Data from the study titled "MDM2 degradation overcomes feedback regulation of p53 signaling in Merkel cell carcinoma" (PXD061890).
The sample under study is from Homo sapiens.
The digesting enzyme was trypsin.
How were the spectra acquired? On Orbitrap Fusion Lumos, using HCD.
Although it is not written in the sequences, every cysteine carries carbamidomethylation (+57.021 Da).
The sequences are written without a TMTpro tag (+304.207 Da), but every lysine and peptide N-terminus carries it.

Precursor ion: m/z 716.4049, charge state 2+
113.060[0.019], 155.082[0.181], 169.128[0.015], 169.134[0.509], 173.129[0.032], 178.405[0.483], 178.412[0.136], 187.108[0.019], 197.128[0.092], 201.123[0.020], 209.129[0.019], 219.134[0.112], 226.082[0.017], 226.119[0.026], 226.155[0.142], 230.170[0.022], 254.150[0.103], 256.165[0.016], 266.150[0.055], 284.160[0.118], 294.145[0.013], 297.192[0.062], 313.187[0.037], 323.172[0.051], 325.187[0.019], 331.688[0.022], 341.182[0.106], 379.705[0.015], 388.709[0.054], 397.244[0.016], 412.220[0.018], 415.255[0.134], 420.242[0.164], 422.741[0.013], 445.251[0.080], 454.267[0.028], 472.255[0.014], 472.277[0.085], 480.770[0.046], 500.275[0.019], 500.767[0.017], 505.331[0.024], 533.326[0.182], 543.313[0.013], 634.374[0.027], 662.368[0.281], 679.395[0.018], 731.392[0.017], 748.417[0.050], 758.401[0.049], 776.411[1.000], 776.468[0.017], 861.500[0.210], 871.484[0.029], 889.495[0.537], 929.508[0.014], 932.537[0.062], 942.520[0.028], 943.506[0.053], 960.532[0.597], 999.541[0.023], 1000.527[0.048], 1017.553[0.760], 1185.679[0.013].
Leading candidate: DLENLAGPVSL
Probability: 0.99
Mods: only the fixed ones | Elemental formula: C57[13C]7H107N13[15N]2O21 | Precursor mass error: +0.8 ppm | Cleavage: one end was not made by the enzyme | Order taken from the database: P8-V9, S10-L11
Fragment ions:
113.060[0.019] none, 155.082[0.181] int. GP, 169.128[0.015] none, 169.134[0.509] int. PV-CO, 173.129[0.032] none, 178.405[0.483] none, 178.412[0.136] none, 187.108[0.019] int. VS, 197.128[0.092] int. PV, 201.123[0.020] y(2)-H2O, 209.129[0.019] none, 219.134[0.112] y(2), 226.082[0.017] none, 226.119[0.026] int. AGP, 226.155[0.142] none, 230.170[0.022] none, 254.150[0.103] int. GPV, 256.165[0.016] none, 266.150[0.055] int. PVS-H2O, 284.160[0.118] int. PVS, 294.145[0.013] none, 297.192[0.062] none, 313.187[0.037] none, 323.172[0.051] none, 325.187[0.019] int. AGPV, 331.688[0.022] none, 341.182[0.106] int. GPVS, 379.705[0.015] none, 388.709[0.054] none, 397.244[0.016] y(4)-H2O, 412.220[0.018] none, 415.255[0.134] y(4), 420.242[0.164] b(1), 422.741[0.013] none, 445.251[0.080] none, 454.267[0.028] y(5)-H2O, 472.255[0.014] none, 472.277[0.085] y(5), 480.770[0.046] none, 500.275[0.019] none, 500.767[0.017] none, 505.331[0.024] a(2), 533.326[0.182] b(2), 543.313[0.013] y(6), 634.374[0.027] a(3), 662.368[0.281] b(3), 679.395[0.018] none, 731.392[0.017] none, 748.417[0.050] a(4), 758.401[0.049] b(4)-H2O, 776.411[1.000] b(4), 776.468[0.017] none, 861.500[0.210] a(5), 871.484[0.029] b(5)-H2O, 889.495[0.537] b(5), 929.508[0.014] none, 932.537[0.062] a(6), 942.520[0.028] b(6)-H2O, 943.506[0.053] b(6)-NH3, 960.532[0.597] b(6), 999.541[0.023] b(7)-H2O, 1000.527[0.048] b(7)-NH3, 1017.553[0.760] b(7), 1185.679[0.013] none.